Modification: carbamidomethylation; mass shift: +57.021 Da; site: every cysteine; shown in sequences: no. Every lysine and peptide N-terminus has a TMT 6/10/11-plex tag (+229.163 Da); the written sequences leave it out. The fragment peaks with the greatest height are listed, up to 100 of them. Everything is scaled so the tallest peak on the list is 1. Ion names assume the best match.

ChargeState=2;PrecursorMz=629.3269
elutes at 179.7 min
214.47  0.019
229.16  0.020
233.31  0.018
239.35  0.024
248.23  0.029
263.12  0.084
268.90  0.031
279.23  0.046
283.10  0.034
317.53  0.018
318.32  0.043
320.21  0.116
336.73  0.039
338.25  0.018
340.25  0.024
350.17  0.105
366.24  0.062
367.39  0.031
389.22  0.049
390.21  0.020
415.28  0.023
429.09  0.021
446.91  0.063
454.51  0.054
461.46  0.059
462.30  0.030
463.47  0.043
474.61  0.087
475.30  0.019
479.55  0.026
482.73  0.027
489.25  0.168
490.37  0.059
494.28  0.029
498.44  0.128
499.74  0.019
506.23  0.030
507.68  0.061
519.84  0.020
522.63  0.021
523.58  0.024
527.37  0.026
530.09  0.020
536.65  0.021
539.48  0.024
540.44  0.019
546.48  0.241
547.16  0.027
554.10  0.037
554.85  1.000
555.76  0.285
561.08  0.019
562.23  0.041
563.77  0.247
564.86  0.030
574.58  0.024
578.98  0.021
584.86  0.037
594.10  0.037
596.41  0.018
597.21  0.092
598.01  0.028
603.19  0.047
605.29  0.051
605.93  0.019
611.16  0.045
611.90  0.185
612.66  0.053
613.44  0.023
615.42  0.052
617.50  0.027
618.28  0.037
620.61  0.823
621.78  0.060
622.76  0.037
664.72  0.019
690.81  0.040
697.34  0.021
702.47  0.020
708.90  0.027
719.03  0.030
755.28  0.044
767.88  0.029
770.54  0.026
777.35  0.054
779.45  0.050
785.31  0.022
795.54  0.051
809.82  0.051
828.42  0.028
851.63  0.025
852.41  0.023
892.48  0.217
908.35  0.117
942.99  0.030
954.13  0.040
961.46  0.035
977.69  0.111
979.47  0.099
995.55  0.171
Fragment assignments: 279.23 y2 +M[Oxidation]L | 366.24 y3 +S | 697.34 y6 +SML | 474.61 b2 +LM | 779.45 b5 +SSM | 892.48 b6 +L | 979.47 b7 +S | 961.46 b7-H2O | 620.61 parent-H2O++
Assignment: LMSSMLSM[Oxidation]L
Reliability: tentative
Not ruled out: LM[Oxidation]SSMLSML [speculative]; LMSSM[Oxidation]LSML [speculative]
Protein match: E3 ubiquitin-protein ligase HERC2 (PAPYR_6903, A0ABQ8UH86)

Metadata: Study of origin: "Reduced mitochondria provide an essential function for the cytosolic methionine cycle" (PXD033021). The analysed material came from Paratrimastix pyriformis. Recorded for this sample: material: cells; tmt channels: differential centrifugation subcellular fractions (LOPIT). The proteins underwent trypsin digestion. Instrument: Orbitrap Fusion; fragmentation: CID. Expect fragment mass errors of up to 0.5 m/z.